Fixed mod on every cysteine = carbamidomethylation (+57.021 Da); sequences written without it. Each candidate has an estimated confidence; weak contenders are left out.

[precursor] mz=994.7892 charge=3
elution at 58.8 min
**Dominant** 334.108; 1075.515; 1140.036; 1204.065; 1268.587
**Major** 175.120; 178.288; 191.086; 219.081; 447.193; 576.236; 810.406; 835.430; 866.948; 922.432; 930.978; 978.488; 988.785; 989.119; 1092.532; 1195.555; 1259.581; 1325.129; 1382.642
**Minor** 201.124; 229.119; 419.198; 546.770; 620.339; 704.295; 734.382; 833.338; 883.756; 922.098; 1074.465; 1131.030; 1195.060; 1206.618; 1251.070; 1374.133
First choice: SMDLEQECEQLREELNE[+14.0157]TNSETKR, very likely
Molecular formula: C118H196N36O50S2 | Theoretical neutral mass: 2981.3342 Da | Backbone bonds with an ion: 15 of 23 | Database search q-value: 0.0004 | Protein: DNA-directed RNA polymerase subunit beta' (rpoC, P0A8T8) | Position in protein: 191-214 | Species: Escherichia coli | Measured neutral mass: 2981.346 Da | Order not fixed by the main ion series: S1-M2, C8-E9, R12-L15, S20-K23
Assigned peaks: 175.120 = y1; 191.086 = a2; 201.124 = int DL-28; 219.081 = b2; 229.119 = int DL; 334.108 = b3; 419.198 = a4; 447.193 = b4; 546.770 = y9^2+; 576.236 = b5; 620.339 = y5; 704.295 = b6; 734.382 = y6; 810.406 = y13^2+; 833.338 = b7; 835.430 = y7; 866.948 = y14^2+; 883.756 = y21^3+; 922.098 = y22^3+; 922.432 = y22^3+ isotope; 930.978 = y15^2+; 978.488 = y8; 988.785 = prec-18^3+; 989.119 = prec-17^3+; 1074.465 = b17^2+; 1075.515 = y17^2+; 1092.532 = y9; 1131.030 = y18-18^2+; 1140.036 = y18^2+; 1195.060 = y19-18^2+; 1195.555 = y19-17^2+; 1204.065 = y19^2+; 1259.581 = y20-18^2+; 1268.587 = y20^2+; 1325.129 = y21^2+; 1374.133 = y22-17^2+; 1382.642 = y22^2+

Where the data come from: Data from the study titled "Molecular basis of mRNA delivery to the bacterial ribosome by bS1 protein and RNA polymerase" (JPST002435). Species: Escherichia coli. Whole-cell cross-linking of E. coli, RpoB pull-down, digestion, peptide size-exclusion chromatography fractionation; LC-MS/MS on Orbitrap Fusion Lumos. Experimental condition: fraction: peptide SEC fraction 8. Proteolysis was carried out with trypsin. Spectra were recorded on Orbitrap Fusion Lumos using HCD fragmentation.